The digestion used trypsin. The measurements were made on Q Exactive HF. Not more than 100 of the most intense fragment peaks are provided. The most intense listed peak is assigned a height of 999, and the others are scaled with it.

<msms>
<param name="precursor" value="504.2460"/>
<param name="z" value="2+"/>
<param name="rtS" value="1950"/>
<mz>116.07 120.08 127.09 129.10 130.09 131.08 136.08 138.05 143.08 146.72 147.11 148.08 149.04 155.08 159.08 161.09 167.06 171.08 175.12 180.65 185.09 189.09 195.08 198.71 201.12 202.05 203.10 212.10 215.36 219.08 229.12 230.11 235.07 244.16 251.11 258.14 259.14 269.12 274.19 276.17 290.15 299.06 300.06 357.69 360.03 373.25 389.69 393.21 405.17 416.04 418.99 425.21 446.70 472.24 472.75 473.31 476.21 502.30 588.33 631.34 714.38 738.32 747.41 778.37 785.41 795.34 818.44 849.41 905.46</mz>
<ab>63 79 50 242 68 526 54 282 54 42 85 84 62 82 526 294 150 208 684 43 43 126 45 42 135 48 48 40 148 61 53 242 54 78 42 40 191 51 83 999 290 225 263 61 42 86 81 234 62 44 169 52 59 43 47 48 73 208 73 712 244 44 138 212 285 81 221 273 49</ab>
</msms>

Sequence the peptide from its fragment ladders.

From precursor m/z 504.2460 and charge 2+, the neutral mass comes to 1006.477 Da.

y ions: C-terminus first, starting mass water plus a proton (19.018):
y1 175.12: +156.10 = R
y2 274.19: +99.07 = V
y3 373.25: +99.06 = V
y4 502.30: +129.05 = E
y5 631.34: +129.04 = E
y6 778.37: +147.03 = M(+15.99)
y7 849.41: +71.04 = A
Taking the last y ion from MH+ leaves 158.07 = a gap that could be A + S, or G + T

b ladder as read from the N-terminus, with a proton (1.007) as the base:
b2 159.08: +158.07 = a gap that could be A + S, or G + T
b3 230.11: +71.03 = A

So far the sequence reads (158.07 Da)AM[+15.9949]EEVVR, with masses in place of the unread parts.

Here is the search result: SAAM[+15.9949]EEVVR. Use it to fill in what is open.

SA accounts for the 158.07 gap (calc. 158.069).
The whole peptide comes to 1006.475 Da, against 1006.477 measured.

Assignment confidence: 0.99
Assignments:
631.34 → y_5
175.12 → y_1
131.08 → a_2
159.08 → b_2
785.41 → y_7-CH4SO
849.41 → y_7
714.38 → y_6-CH4SO
230.11 → b_3
393.21 → y_7-CH4SO^2
778.37 → y_6
502.30 → y_4
373.25 → y_3
274.19 → y_2
389.69 → y_6^2
357.69 → y_6-CH4SO^2
425.21 → y_7^2
472.75 → prec-CH4SO^2 iso1
472.24 → prec-CH4SO^2
212.10 → b_3-H2O